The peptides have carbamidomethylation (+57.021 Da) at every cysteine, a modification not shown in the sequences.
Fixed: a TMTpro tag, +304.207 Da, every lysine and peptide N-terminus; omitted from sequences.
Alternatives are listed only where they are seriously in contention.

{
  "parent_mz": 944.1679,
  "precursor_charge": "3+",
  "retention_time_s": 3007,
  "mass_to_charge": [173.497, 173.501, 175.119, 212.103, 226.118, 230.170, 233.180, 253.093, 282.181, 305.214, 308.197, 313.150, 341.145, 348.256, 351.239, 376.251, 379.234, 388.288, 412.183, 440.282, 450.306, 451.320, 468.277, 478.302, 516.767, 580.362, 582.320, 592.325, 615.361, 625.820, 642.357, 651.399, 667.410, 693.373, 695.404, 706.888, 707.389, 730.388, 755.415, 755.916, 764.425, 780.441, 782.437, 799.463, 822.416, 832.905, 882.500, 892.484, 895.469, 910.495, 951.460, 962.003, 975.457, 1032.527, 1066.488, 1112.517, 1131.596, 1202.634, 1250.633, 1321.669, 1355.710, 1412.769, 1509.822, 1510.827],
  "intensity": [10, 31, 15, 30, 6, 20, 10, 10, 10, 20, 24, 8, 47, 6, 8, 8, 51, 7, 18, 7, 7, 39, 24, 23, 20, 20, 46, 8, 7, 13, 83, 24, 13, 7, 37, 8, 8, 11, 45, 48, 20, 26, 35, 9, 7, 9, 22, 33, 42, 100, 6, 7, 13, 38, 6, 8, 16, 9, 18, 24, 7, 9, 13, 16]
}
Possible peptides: {"YNLSQPNEAPPLAVHDEAEK": "very strong, 99%"}
Theoretical neutral mass: 2829.4794 Da; Precursor error: +0.9 ppm; Matched intensity: 76%; Bonds covered: 16 of 19; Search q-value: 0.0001; From protein: Regulatory factor X1 (Rfx1, D3ZQ82); Taxon: Rattus norvegicus; Observed mass: 2829.482 Da; Order not shown by the fragments: P6-E8, P11-L12
Interpreted peaks:
- y1, 451.320
- y2, 580.362
- y3, 651.399
- y4, 780.441
- y5, 895.469
- y6, 1032.527
- y6^2+, 516.767
- y7, 1131.596
- y8, 1202.634
- y10, 1412.769
- y10^2+, 706.888
- y11, 1509.822
- y11^2+, 755.415
- b1, 468.277
- b2, 582.320
- b3, 695.404
- b4, 782.437
- b5, 910.495
- b8, 1250.633
- b9, 1321.669
- b4-18, 764.425
- b5-18, 892.484
- a1, 440.282
- a3, 667.410
- a5, 882.500
- int(PN), 212.103
- int(QP), 226.118
- int(HD), 253.093
- int(PLA), 282.181
- int(PPL), 308.197
- int(SQP), 313.150
- int(PNE), 341.145
- int(APPL), 379.234
- int(PNEA), 412.183
- int(PPLAV), 478.302
- int(PPLAVH), 615.361
- tag ion, 305.214
- y10^2+ isotope, 707.389
- y11^2+ isotope, 755.916
- y11 isotope, 1510.827

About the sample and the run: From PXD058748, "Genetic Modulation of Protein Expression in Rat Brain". Sample species: Rattus norvegicus. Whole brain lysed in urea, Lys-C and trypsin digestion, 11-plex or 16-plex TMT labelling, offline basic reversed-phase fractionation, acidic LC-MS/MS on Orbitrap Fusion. Experimental condition: material: whole brain. Cleavage enzyme: trypsin. MS2 spectra: HCD, acquired on Orbitrap Fusion.